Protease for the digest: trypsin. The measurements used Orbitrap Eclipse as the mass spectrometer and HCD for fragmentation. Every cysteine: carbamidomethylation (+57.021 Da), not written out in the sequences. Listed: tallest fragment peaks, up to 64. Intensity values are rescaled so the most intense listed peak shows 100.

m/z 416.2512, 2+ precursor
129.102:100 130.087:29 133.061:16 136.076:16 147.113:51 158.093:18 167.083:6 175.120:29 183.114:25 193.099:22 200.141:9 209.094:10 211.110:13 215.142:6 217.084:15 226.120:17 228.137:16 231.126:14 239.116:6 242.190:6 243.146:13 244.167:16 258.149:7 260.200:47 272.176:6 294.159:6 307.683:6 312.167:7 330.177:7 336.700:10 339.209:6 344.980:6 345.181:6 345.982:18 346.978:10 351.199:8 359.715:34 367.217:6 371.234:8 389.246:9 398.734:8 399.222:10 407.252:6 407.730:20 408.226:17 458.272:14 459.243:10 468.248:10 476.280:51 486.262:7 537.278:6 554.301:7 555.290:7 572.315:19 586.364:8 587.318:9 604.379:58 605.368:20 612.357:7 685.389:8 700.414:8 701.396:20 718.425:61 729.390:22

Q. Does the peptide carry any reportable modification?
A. No modifications to list.

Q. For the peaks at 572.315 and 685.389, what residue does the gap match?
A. Measured gap 113.074 versus residue mass 113.084: a match to leucine or isoleucine (L/I).

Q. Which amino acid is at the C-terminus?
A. Lysine, written K.

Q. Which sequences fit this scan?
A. LNKSELK
Estimated confidence: 0.90

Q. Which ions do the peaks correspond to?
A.
ion	m/z
y1-H2O	129.102
y6	718.425
y5	604.379
y4	476.280
y1	147.113
y2	260.200
y6^2	359.715
y1-NH3	130.087
y6-NH3	701.396
b5	572.315
b2	228.137
y4-H2O	458.272
b2-NH3	211.110
y4-NH3	459.243
y3	389.246
a2	200.141
y6-NH3^2	351.199
y6-H2O	700.414
y3-H2O	371.234
b6	685.389
y5-H2O	586.364
b5-NH3	555.290
b5-H2O	554.301
precursor-H2O^2	407.252
y2-H2O	242.190
int KSE	345.181
b3-NH3	339.209